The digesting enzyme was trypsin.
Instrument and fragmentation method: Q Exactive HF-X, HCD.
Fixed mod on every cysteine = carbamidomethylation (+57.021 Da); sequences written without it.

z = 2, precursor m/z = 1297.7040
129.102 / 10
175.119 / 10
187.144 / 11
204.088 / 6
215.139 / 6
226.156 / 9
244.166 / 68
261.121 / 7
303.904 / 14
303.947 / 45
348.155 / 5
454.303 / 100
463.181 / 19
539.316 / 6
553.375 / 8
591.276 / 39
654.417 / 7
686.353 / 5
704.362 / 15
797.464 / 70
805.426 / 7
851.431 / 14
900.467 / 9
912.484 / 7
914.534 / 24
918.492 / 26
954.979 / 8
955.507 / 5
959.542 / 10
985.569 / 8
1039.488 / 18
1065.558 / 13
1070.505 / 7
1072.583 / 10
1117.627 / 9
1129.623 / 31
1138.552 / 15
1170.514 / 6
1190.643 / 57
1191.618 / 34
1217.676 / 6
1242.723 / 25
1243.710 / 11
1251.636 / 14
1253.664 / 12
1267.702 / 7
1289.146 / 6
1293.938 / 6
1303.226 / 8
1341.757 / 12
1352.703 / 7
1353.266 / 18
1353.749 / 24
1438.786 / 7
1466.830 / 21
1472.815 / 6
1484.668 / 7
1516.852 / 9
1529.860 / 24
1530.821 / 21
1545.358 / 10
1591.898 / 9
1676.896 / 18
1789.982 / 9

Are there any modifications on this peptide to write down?
Negative.

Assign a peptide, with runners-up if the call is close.
1) TIPYSDKLFGMVLGSAPYTVPLPK - 0.99

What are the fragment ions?
ion	m/z
y4+	454.303
y2+	244.166
y22++	1190.643
internal PYSDK	591.276
y11+	1129.623
b8+	918.492
y12+	1242.723
y8+	914.534
y15+	1529.860
internal PYSD	463.181
y16+	1676.896
internal PYSDKL	704.362
b9+	1065.558
y13+	1341.757
a2+	187.144
y18++	959.542
y1-H2O+	129.102
y10+	1072.583
y17+	1789.982
b8-H2O+	900.467
y2-H2O+	226.156
y9+	985.569
y5+	553.375
y6+	654.417
b15++	805.426
b12+	1352.703
internal PY	261.121
y14+	1472.815
b2+	215.139
internal PYS	348.155

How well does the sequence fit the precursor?
The m/z calculates to 1297.7006, so the error is +2.6 ppm.